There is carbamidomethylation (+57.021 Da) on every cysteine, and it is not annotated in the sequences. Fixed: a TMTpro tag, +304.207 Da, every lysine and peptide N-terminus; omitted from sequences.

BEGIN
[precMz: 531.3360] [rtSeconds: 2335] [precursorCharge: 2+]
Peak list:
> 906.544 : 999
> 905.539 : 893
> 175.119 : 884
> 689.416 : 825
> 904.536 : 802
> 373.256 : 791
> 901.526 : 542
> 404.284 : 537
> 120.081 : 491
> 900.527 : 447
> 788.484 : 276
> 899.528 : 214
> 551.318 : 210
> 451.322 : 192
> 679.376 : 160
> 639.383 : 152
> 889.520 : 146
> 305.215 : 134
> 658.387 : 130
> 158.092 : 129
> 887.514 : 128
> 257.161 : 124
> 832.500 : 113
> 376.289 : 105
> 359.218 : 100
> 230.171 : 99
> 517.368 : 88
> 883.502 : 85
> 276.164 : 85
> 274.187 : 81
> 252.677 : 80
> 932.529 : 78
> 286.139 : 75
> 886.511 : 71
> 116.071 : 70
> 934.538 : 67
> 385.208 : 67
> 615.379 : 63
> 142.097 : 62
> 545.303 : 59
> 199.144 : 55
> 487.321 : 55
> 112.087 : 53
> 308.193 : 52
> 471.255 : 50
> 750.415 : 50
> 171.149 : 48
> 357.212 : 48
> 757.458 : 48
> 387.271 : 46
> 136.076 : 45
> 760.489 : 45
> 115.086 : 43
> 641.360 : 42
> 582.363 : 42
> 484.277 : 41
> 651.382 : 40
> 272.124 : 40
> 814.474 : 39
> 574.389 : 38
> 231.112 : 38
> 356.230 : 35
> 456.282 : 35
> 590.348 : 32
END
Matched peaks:
- immonium R-NH3, 112.087
- y_1-NH3, 158.092
- y_1, 175.119
- y_2-NH3, 257.161
- int(GDV), 272.124
- y_2, 274.187
- int(LGD), 286.139
- tag ion, 305.215
- y_3-NH3, 356.230
- y_3, 373.256
- a_1, 376.289
- int(LGDV), 385.208
- b_1, 404.284
- y_4-NH3, 471.255
- b_2, 517.368
- y_5, 545.303
- b_3, 574.389
- y_6-NH3, 641.360
- y_6, 658.387
- b_4, 689.416
- a_5, 760.489
- b_5, 788.484
Proposed peptides: {"VLGDVVR": "very strong"}
PTMs: only the fixed ones | Calculated monoisotopic mass: 1060.6565 Da | Error: +0.9 ppm | Matched intensity: 39% | Bond coverage: 6 of 6 | Protein: A-kinase anchor protein 13 (AKAP13, Q12802) | Taxon: Homo sapiens | Order not shown by the fragments: none

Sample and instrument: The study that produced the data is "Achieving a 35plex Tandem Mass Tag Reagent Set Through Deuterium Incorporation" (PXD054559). Sample origin: Homo sapiens. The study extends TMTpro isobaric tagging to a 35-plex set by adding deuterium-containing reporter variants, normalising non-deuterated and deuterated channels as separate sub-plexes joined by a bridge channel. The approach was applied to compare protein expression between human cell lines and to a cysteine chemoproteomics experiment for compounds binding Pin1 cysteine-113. Conditions of this sample: material: cells. Digestion enzyme: trypsin. Fragmented by HCD.